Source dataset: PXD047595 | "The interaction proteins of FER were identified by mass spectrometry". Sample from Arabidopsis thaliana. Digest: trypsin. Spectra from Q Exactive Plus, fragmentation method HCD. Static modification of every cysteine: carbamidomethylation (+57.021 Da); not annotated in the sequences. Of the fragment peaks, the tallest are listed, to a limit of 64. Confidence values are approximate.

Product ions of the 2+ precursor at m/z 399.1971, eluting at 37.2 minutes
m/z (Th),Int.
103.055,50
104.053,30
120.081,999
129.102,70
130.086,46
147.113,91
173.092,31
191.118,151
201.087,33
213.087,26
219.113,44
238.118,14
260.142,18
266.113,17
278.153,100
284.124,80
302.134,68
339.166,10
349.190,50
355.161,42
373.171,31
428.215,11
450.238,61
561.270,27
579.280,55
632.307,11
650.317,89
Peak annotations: y1 +K 147.113; y2 +M 278.153; y3 +A 349.190; y4 +T 450.238; y5 +E 579.280; y6 +A 650.317; b2 +FA 219.113; y1-18 129.102; y1-17 130.086; y2-18 260.142; y5-18 561.270; y6-18 632.307; a2 191.118; internal TA 173.092; internal AE 201.087; internal AET-18 284.124; internal AET 302.134; internal AETA 373.171; Imm-M 104.053; Imm-F 120.081
Top candidate: FAETAMK, 99%
PTMs: none | Error: +0.9 ppm | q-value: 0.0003 | Order not fixed by the main ion series: none